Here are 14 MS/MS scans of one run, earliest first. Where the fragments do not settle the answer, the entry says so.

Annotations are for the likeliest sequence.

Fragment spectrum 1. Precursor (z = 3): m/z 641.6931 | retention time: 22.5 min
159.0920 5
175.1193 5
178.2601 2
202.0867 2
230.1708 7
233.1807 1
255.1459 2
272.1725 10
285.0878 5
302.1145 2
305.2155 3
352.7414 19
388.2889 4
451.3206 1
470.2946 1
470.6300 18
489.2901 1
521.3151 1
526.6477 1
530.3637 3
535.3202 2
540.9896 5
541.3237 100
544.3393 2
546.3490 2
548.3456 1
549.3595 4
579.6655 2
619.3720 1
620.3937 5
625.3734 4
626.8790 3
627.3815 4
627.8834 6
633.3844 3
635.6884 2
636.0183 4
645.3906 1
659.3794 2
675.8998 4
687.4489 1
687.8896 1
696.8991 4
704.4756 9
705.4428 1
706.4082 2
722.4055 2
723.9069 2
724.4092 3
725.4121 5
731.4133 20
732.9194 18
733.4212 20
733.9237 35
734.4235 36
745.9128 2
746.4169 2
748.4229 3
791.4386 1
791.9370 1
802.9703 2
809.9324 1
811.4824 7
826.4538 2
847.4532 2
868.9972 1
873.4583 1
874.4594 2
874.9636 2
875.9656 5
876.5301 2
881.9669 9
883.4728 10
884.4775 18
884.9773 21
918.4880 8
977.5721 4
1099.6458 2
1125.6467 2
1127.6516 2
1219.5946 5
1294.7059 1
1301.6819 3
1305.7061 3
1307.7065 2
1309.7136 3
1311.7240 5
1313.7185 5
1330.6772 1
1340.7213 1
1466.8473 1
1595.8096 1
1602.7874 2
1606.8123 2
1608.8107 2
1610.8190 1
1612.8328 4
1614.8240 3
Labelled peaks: 159.0920: imm. W, 175.1193: y(1), 255.1459: y(2)-NH3, 272.1725: y(2), 302.1145: b(2), 305.2155: cleaved tag, 352.7414: y(3)++, 489.2901: y(6)++, 541.3237: y(9)+++, 579.6655: y(10)+++, 635.6884: p-H2O+++, 636.0183: p-NH3+++, 687.4489: y(3)-NH3, 704.4756: y(3), 705.4428: y(7)++, 802.9703: y(9)-NH3++, 811.4824: y(9)++, 826.4538: b(9)++, 868.9972: y(10)++, 876.5301: y(5), 977.5721: y(6), 1219.5946: b(8)
Possible identities:
- WDPDK[TMTpro]TGDK[TMTpro]PR (prob. 99%)

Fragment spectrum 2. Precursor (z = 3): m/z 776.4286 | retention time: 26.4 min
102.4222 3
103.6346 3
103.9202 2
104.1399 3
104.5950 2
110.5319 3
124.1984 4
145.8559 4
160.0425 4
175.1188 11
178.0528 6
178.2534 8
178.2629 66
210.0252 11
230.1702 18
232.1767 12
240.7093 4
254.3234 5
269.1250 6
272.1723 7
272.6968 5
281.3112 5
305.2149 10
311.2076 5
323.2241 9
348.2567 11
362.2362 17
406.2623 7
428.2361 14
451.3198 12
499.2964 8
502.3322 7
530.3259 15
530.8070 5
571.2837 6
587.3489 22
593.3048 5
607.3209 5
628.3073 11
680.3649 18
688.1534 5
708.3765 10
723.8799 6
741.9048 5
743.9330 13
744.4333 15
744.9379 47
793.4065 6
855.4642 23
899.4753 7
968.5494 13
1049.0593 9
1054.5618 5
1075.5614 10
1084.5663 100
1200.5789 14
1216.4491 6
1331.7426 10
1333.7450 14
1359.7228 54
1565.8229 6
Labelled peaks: 175.1188: y(1), 269.1250: internal GPN, 305.2149: cleaved tag, 362.2362: b(1), 502.3322: a(3), 530.3259: b(3), 530.8070: y(7)++, 571.2837: y(5), 587.3489: b(4), 628.3073: y(6), 680.3649: y(10)++, 855.4642: b(7), 899.4753: y(15)++, 968.5494: b(8), 1359.7228: y(10)
Possible identities:
- [TMTpro]-GPAGPNGIP[Oxidation]GEK[TMTpro]GPP[Oxidation]GER (prob. 70%)
- [TMTpro]-GPAGPNGIP[Oxidation]GEK[TMTpro]GP[Oxidation]PGER (prob. 5%)
Same sequence; the site is what is uncertain.

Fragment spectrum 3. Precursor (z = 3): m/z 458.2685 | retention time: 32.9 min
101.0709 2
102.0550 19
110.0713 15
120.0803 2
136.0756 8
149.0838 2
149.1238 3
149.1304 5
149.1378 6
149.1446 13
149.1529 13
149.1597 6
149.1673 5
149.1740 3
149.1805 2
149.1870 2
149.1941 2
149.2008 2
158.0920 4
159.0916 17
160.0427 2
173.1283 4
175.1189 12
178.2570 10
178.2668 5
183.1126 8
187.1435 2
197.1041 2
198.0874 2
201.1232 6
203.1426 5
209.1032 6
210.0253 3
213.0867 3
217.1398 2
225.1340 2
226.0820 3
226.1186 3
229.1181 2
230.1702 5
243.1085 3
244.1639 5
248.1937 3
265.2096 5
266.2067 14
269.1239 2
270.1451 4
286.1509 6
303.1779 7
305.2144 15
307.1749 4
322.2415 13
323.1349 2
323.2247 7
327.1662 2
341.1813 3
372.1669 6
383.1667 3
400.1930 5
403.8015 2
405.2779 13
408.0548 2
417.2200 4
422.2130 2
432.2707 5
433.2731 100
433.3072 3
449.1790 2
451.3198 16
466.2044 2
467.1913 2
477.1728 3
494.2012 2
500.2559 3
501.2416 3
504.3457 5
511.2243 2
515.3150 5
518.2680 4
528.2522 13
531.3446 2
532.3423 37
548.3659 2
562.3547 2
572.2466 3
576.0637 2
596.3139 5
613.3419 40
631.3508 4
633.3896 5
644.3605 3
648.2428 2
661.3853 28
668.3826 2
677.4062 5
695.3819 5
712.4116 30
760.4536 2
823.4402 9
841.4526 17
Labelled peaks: none made
Possible identities: unassigned

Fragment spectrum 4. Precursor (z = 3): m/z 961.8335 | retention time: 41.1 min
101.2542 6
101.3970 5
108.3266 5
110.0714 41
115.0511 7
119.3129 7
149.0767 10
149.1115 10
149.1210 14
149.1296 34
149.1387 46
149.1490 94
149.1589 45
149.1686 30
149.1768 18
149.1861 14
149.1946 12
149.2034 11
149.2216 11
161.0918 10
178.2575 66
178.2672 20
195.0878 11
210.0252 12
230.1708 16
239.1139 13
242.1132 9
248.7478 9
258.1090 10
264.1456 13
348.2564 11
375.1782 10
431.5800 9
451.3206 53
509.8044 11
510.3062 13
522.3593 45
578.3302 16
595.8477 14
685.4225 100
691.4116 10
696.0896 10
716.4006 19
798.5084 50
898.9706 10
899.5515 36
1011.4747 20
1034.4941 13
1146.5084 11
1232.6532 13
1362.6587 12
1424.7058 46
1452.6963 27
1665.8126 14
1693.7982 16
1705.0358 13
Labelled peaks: 110.0714: imm. H, 161.0918: a(2), 242.1132: internal PGS, 258.1090: b(3)-H2O, 451.3206: y(1), 509.8044: y(6)-H2O++, 510.3062: y(6)-H2O++ iso1, 522.3593: y(2), 595.8477: y(8)++, 685.4225: y(3), 716.4006: y(11)++, 798.5084: y(4), 899.5515: y(5), 1011.4747: b(9), 1034.4941: b(21)-H2O++, 1424.7058: a(14), 1452.6963: b(14), 1665.8126: a(17), 1693.7982: b(17)
Possible identities:
- TSSESIYSRPGSSIPGSPGHTIYAK[TMTpro] (prob. 90%)

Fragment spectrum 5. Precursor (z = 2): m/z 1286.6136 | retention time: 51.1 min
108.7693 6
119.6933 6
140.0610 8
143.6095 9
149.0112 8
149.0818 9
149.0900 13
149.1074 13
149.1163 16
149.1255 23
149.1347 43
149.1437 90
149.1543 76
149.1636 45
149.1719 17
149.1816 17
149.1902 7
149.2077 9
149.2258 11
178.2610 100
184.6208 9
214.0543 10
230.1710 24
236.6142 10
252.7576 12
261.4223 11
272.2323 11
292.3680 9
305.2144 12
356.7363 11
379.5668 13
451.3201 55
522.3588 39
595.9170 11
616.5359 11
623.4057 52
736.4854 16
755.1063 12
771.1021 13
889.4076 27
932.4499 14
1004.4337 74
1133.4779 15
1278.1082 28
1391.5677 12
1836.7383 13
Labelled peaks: 305.2144: cleaved tag, 451.3201: y(1), 522.3588: y(2), 623.4057: y(3), 736.4854: y(4), 889.4076: b(7), 1004.4337: b(8), 1133.4779: b(9), 1278.1082: p-NH3++, 1391.5677: b(11), 1836.7383: b(15)
Possible identities:
- EMTERLEDEEEMNAELTAK[TMTpro] (prob. 90%)

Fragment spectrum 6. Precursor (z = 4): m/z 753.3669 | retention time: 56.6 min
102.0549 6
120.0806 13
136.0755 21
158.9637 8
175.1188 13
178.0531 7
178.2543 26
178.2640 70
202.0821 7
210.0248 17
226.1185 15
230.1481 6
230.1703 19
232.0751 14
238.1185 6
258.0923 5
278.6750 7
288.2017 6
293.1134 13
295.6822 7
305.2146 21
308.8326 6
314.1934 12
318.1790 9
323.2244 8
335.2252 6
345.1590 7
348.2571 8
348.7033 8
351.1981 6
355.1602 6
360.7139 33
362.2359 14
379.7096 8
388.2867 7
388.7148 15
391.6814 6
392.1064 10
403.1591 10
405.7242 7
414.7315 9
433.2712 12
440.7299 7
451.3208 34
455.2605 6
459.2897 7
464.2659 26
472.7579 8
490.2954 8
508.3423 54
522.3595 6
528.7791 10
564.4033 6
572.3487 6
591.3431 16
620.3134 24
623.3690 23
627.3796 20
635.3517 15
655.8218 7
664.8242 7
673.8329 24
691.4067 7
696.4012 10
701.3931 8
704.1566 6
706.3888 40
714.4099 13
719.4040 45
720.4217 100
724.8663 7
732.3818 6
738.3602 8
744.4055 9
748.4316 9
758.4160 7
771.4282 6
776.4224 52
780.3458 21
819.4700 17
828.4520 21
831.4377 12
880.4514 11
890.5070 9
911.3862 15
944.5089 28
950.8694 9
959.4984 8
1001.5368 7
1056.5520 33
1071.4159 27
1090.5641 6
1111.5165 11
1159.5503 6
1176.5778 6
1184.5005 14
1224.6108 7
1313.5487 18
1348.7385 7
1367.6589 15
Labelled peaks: 102.0549: imm. E, 120.0806: imm. F, 136.0755: imm. Y, 226.1185: internal GPA, 305.2146: cleaved tag, 345.1590: internal IC[Carbamidomethyl]A, 360.7139: y(4)++, 392.1064: internal C[Carbamidomethyl]AC[Carbamidomethyl], 433.2712: b(1), 440.7299: y(5)++, 451.3208: y(1), 490.2954: b(2), 508.3423: y(2), 591.3431: b(3), 623.3690: y(3), 691.4067: a(4), 701.3931: b(4)-H2O, 719.4040: b(4), 720.4217: y(4), 748.4316: a(5), 758.4160: b(5)-H2O, 776.4224: b(5), 880.4514: y(5), 944.5089: b(7), 1001.5368: b(8), 1111.5165: y(7), 1224.6108: y(8)
Possible identities:
- [TMTpro]-QGTQGPAGSSNGFYEIC[Carbamidomethyl]AC[Carbamidomethyl]PDGK[TMTpro] with an M+1 precursor (prob. 98%)

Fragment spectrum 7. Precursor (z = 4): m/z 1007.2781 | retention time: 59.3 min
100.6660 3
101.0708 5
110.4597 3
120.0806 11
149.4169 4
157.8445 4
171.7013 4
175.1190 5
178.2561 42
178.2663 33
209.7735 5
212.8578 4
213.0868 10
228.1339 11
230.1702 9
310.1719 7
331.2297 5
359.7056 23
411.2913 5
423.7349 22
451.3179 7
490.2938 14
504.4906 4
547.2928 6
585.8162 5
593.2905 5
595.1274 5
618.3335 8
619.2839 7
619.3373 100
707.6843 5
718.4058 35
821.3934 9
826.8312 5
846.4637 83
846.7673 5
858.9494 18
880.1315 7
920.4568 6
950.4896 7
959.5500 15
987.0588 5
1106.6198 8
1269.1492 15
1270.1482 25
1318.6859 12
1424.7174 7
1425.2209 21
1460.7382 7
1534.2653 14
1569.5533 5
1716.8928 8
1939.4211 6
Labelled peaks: 101.0708: imm. Q, 120.0806: imm. F, 175.1190: y(1), 213.0868: internal PD, 228.1339: internal VQ, 490.2938: b(3), 547.2928: y(4), 593.2905: internal PQMHV, 619.3373: b(4), 718.4058: b(5), 846.4637: b(6), 858.9494: y(12)++, 959.5500: b(7), 1106.6198: b(8), 1269.1492: y(19)++, 1318.6859: y(20)++, 1424.7174: y(22)++, 1425.2209: y(22)++ iso1, 1716.8928: y(12)
Possible identities:
- [TMTpro]-GGAEVQIFAPDVPQMHVIDHTK[TMTpro]GEPSERESR with an M+1 precursor (prob. 90%)

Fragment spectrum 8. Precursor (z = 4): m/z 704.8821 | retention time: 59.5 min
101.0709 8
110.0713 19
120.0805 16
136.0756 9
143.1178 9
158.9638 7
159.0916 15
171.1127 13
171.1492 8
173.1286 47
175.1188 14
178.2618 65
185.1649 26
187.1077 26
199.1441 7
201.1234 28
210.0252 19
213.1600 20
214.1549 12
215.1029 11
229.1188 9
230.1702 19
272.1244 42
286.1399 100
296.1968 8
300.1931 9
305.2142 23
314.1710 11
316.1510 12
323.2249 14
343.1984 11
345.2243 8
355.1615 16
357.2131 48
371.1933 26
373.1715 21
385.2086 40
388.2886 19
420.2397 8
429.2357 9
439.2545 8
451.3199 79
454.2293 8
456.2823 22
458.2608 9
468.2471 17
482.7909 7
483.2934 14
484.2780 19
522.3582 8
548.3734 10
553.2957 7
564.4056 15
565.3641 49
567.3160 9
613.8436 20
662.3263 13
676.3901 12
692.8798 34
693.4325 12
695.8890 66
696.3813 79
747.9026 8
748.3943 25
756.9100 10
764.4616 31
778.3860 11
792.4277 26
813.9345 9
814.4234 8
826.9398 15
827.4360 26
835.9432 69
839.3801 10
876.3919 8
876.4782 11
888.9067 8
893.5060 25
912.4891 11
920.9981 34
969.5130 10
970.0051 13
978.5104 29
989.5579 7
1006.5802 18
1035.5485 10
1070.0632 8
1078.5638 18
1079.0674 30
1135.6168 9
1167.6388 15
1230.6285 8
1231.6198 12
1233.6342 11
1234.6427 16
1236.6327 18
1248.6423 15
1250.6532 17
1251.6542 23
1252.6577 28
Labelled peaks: 101.0709: imm. Q, 110.0713: imm. H, 143.1178: a(2), 171.1127: b(2), 272.1244: internal GDV, 286.1399: b(3), 300.1931: internal VLS, 305.2142: cleaved tag, 314.1710: internal DVV, 316.1510: internal SID, 357.2131: a(4), 371.1933: internal GDVV, 373.1715: internal SIDG, 385.2086: b(4), 429.2357: internal LSID, 451.3199: y(1), 456.2823: a(5), 484.2780: b(5), 565.3641: y(2), 613.8436: y(8)-H2O++, 676.3901: y(3)-NH3, 693.4325: y(3), 764.4616: y(4), 876.4782: y(5)-NH3, 893.5060: y(5), 912.4891: b(9), 969.5130: b(10), 989.5579: y(6)-NH3, 1006.5802: y(6)
Possible identities:
- IGDVVLSIDGISAQGM[Oxidation]THLEAQNK[TMTpro] (prob. 75%)
- IGDVVLSIDGISAQGMTH[Oxidation]LEAQNK[TMTpro] (prob. 15%)
Same sequence; the site is what is uncertain.

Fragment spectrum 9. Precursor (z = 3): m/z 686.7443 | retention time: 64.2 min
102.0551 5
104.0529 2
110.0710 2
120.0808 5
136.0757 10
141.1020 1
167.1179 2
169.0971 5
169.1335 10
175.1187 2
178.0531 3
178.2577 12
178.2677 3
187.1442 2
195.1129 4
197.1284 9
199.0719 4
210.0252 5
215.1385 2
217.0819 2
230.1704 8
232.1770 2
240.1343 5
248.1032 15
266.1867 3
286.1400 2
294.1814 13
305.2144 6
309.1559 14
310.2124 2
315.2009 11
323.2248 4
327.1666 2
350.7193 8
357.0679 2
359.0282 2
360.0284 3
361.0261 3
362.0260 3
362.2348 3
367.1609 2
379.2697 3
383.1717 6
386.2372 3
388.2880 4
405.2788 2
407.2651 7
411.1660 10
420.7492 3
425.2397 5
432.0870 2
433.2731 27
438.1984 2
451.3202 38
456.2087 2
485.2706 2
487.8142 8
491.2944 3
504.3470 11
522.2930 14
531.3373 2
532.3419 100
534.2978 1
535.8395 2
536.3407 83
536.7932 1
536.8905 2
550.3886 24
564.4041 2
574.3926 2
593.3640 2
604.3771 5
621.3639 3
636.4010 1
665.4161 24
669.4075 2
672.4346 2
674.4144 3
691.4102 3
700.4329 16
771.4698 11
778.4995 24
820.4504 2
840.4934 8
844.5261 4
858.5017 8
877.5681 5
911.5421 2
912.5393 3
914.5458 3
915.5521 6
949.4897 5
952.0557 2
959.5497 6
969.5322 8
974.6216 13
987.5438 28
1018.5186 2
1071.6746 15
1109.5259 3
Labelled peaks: 102.0551: imm. E, 141.1020: internal PA-CO, 167.1179: internal PP-CO, 169.0971: internal PA, 169.1335: internal VP-CO, 195.1129: internal PP, 197.1284: internal VP, 199.0719: internal SE-H2O, 217.0819: internal SE, 240.1343: internal PAA, 294.1814: internal PPV, 305.2144: cleaved tag, 310.2124: internal PVL, 327.1666: internal PAAS, 362.2348: b(1), 405.2788: a(2), 407.2651: internal PPVL, 425.2397: internal PVLD, 433.2731: b(2), 451.3202: y(1), 456.2087: internal PAASE, 487.8142: y(6)++, 504.3470: a(3), 522.2930: internal PPVLD, 532.3419: b(3), 536.3407: y(7)++, 550.3886: y(2), 621.3639: internal PPVLDV, 665.4161: y(3), 672.4346: a(5), 700.4329: b(5), 771.4698: b(6), 778.4995: y(4), 840.4934: b(7)-H2O, 858.5017: b(7), 877.5681: y(5), 959.5497: a(8), 969.5322: b(8)-H2O, 974.6216: y(6), 987.5438: b(8), 1071.6746: y(7)
Possible identities:
- [TMTpro]-GAVPAASEPPVLDVK[TMTpro] (prob. 99%)

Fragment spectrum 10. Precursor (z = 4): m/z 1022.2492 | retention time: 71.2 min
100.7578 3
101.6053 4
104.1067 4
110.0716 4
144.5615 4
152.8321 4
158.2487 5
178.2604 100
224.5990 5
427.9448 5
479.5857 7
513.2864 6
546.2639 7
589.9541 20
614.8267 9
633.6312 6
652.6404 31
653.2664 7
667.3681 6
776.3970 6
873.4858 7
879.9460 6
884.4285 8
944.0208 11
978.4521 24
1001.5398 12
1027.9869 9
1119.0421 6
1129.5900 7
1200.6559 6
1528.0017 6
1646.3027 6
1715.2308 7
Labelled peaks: 110.0716: imm. H, 479.5857: b(11)+++, 546.2639: y(4), 589.9541: b(14)+++, 614.8267: b(9)++, 633.6312: b(15)+++, 652.6404: b(16)+++, 776.3970: b(12)++, 873.4858: y(7), 879.9460: y(15)++, 884.4285: b(14)++, 978.4521: b(16)++, 1001.5398: y(8), 1027.9869: b(17)++, 1129.5900: y(9)
Possible identities:
- [TMTpro]-RPPDAGGC[Carbamidomethyl]LHADTDMGVLC[Carbamidomethyl]PTGC[Carbamidomethyl]TLQQTLLNQER (prob. 90%)

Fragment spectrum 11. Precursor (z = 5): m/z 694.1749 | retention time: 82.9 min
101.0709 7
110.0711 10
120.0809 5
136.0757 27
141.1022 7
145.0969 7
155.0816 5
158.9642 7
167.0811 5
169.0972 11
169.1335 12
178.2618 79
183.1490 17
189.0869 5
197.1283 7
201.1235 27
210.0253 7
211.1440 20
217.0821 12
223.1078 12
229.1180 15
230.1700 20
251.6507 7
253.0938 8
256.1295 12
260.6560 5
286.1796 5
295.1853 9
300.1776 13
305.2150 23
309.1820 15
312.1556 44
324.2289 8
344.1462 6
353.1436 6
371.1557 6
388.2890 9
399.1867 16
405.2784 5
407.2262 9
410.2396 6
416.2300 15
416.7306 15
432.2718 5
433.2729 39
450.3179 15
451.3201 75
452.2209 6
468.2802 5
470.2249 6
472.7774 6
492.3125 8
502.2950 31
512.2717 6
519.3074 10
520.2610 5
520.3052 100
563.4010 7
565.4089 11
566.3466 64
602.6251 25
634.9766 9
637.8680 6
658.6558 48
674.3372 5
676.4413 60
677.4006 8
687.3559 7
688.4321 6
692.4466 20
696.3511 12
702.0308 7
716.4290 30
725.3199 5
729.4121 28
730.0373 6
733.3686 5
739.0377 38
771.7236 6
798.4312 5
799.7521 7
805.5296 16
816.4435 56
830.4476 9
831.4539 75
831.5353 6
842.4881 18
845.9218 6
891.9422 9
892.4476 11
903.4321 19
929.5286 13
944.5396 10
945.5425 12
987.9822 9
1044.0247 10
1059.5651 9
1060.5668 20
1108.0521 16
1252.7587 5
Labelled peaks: 101.0709: imm. Q, 110.0711: imm. H, 136.0757: imm. Y, 305.2150: cleaved tag, 312.1556: internal PVD, 324.2289: internal PLL, 344.1462: internal DID, 399.1867: internal SPVD, 405.2784: a(1), 410.2396: internal PALQ, 433.2729: b(1), 451.3201: y(1), 492.3125: a(2), 502.2950: b(2)-H2O, 520.3052: b(2), 566.3466: y(2), 688.4321: a(4), 716.4290: b(4), 729.4121: y(3), 798.4312: y(4)-H2O, 816.4435: y(4), 831.4539: b(5), 903.4321: b(14)++, 929.5286: y(5), 944.5396: b(6), 1044.0247: b(17)++, 1059.5651: b(7), 1108.0521: b(18)++, 1252.7587: y(8)
Possible identities:
- [TMTpro]-QSPVDIDTATAQHDPALQPLLISYDK[TMTpro] + a sodium ion in place of a proton (+21.982 Da) (site open) (prob. 90%)

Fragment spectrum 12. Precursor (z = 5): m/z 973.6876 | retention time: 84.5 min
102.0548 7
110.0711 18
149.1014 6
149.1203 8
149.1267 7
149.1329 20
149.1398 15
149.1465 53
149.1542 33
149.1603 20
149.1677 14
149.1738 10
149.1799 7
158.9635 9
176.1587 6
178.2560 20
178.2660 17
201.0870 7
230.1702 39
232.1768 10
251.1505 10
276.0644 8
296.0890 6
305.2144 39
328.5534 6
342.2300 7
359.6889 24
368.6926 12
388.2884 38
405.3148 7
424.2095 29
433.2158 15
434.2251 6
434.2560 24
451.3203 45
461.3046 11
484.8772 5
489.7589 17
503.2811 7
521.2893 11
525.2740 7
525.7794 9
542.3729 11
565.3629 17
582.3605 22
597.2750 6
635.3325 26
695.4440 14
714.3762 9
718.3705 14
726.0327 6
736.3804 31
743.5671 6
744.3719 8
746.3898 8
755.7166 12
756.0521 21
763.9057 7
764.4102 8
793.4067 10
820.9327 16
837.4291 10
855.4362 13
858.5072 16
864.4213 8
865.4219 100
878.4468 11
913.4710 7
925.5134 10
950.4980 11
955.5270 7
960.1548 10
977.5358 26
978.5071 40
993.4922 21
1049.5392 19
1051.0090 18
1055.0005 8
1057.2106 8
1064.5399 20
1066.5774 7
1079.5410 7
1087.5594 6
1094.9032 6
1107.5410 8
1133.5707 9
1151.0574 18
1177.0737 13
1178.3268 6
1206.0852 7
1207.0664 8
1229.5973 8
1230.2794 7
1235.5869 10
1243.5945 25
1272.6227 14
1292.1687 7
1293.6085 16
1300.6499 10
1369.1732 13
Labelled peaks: 102.0548: imm. E, 110.0711: imm. H, 305.2144: cleaved tag, 434.2560: b(1), 451.3203: y(1), 503.2811: b(2)-H2O, 521.2893: b(2), 565.3629: y(2), 635.3325: b(3), 714.3762: y(8)++, 718.3705: b(4)-H2O, 736.3804: b(4), 755.7166: b(14)+++, 756.0521: b(14)+++ iso1, 763.9057: y(9)++, 764.4102: y(9)++ iso1, 793.4067: b(15)+++, 820.9327: y(10)++, 837.4291: a(5), 865.4219: b(5), 913.4710: y(12)++, 960.1548: b(20)+++, 977.5358: y(5), 978.5071: b(6), 993.4922: y(13)++, 1049.5392: b(7), 1051.0090: y(14)++, 1064.5399: b(13)++, 1107.5410: y(15)++, 1151.0574: y(16)++, 1206.0852: y(17)-H2O++, 1243.5945: y(18)++, 1293.6085: b(9)
Possible identities:
- [TMTpro]-ESNTELAEDC[Carbamidomethyl]EIK[TMTpro]HLGQSLDC[Carbamidomethyl]NANVYMRPWENK[TMTpro] with an M+1 precursor (prob. 98%)

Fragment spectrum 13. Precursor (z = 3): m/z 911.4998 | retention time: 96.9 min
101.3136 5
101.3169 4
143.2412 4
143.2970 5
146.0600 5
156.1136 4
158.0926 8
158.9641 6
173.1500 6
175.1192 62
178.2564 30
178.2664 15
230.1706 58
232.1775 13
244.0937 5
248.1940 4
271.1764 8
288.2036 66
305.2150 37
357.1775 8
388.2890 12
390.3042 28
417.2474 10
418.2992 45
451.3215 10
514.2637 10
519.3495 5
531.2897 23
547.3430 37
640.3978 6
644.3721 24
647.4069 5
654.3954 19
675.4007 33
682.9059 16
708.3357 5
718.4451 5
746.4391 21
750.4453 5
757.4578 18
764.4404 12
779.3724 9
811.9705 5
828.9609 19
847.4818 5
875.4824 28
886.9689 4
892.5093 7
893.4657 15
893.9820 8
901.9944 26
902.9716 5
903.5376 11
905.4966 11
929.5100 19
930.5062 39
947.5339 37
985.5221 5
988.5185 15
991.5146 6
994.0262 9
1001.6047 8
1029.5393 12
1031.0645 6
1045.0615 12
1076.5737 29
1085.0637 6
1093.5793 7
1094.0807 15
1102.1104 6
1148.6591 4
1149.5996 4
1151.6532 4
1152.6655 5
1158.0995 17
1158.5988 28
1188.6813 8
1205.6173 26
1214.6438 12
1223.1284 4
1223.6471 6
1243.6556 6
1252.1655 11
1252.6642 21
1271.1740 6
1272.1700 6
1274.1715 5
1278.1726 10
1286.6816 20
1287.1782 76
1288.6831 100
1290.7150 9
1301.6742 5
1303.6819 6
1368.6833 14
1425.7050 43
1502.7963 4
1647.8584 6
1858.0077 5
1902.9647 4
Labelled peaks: 158.0926: y(1)-NH3, 175.1192: y(1), 244.0937: internal NE, 271.1764: y(2)-NH3, 288.2036: y(2), 305.2150: cleaved tag, 357.1775: internal LNE, 390.3042: a(1), 417.2474: y(3), 418.2992: b(1), 514.2637: y(4)-NH3, 519.3495: a(2), 531.2897: y(4), 547.3430: b(2), 644.3721: y(5), 647.4069: a(3), 654.3954: b(6)++, 675.4007: b(3), 682.9059: b(7)++, 718.4451: a(4), 746.4391: b(4), 757.4578: y(6), 764.4404: b(8)++, 828.9609: b(9)++, 847.4818: a(5), 875.4824: b(5), 905.4966: p-H2O+++, 929.5100: y(12)++, 930.5062: y(7)-NH3, 947.5339: y(7), 985.5221: y(13)-NH3++, 988.5185: b(11)++, 994.0262: y(13)++, 1029.5393: y(14)++, 1045.0615: b(12)++, 1076.5737: y(8), 1085.0637: y(15)-NH3++, 1093.5793: y(15)++, 1094.0807: y(15)++ iso1, 1158.0995: y(16)++, 1158.5988: y(16)++ iso1, 1205.6173: y(9), 1214.6438: b(15)-NH3++, 1271.1740: b(16)-NH3++, 1368.6833: y(10), 1425.7050: y(11), 1858.0077: y(12)
Possible identities:
- [TMTpro]-LEQAEK[TMTpro]GYEEW[Trp->Kynurenin]LLNEIR (prob. 90%)

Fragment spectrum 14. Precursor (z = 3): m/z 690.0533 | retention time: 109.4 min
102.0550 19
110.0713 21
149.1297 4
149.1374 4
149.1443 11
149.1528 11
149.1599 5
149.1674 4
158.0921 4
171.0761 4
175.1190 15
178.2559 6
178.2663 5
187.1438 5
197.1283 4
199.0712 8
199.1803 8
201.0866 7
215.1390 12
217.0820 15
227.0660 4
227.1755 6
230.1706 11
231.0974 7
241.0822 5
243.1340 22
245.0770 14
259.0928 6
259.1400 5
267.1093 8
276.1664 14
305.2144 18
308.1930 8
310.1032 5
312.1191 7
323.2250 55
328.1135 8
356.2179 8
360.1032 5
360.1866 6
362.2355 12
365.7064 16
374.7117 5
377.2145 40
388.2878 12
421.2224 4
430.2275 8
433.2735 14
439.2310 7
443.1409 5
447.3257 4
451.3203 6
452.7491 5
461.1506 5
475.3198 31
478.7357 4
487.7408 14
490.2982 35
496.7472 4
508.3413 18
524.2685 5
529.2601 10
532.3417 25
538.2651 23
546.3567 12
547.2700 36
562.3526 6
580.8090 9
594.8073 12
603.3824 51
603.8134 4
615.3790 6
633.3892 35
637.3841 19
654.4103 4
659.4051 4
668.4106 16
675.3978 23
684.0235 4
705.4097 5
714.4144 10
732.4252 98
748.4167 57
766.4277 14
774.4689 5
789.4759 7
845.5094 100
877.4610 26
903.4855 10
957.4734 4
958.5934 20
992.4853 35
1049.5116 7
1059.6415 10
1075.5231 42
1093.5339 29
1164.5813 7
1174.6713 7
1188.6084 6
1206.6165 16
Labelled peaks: 158.0921: y(1)-NH3, 175.1190: y(1), 305.2144: cleaved tag, 362.2355: b(1), 447.3257: a(2), 475.3198: b(2), 532.3417: b(3), 615.3790: b(4)-H2O, 633.3892: b(4), 748.4167: b(5), 903.4855: b(14)++
Possible identities:
- [TMTpro]-GLGTDDNTLIRVM[Oxidation]VSR with an M+1 precursor (prob. 35%)

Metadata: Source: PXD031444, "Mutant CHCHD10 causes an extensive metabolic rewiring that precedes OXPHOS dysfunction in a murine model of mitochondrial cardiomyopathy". organism=Mus musculus. The sample: material: heart. The digesting enzyme was trypsin. Spectra from Orbitrap Fusion Lumos, fragmentation method HCD.